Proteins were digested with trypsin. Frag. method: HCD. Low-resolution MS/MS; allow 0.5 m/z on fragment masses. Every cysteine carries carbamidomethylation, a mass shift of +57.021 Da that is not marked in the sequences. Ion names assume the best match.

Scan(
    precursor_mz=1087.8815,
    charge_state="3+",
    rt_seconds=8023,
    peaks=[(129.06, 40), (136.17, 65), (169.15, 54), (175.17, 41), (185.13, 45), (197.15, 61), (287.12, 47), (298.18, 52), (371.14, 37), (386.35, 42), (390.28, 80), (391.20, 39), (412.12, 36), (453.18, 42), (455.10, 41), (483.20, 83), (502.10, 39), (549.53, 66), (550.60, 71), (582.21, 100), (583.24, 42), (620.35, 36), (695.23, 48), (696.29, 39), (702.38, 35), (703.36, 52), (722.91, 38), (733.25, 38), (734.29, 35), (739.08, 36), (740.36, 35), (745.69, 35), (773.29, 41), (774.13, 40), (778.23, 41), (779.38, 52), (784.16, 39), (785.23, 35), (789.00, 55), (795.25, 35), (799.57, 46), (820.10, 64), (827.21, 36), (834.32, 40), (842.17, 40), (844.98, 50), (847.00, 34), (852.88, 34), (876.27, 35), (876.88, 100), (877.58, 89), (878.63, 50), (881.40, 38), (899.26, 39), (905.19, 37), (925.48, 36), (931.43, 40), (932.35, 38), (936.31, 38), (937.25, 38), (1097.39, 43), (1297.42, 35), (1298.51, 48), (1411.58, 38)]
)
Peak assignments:
175.17 → y1
390.28 → y3
1097.39 → y9
1297.42 → y11
287.12 → b5^2
702.38 → b6
773.29 → b7
936.31 → b8
784.16 → b14^2
876.88 → b16^2
136.17 → Imm-Y
Ranking: {"MKEIAEAYLGYPVTNAVITVPAYFNDSQR selected as M+1": "strong"}
Stretches of unproven order: M1-A5, L9-T14, N15-A16, V17-I18, T19-V20, P21-D26, S27-Q28